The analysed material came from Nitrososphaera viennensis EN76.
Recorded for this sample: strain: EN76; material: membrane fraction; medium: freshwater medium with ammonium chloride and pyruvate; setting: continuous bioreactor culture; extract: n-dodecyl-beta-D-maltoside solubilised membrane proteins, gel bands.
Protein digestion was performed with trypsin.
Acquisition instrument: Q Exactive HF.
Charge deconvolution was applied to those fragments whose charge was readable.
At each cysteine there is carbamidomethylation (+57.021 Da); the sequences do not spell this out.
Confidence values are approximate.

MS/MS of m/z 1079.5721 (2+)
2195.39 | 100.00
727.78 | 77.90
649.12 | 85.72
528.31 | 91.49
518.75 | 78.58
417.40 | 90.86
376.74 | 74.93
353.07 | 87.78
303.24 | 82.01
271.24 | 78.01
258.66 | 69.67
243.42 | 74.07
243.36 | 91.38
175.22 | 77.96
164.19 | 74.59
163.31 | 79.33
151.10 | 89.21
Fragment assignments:
m/z 528.31: y5+
Possible peptides:
1. YPRPTLPAYMTPIEPQVGK	60%
2. something else	40%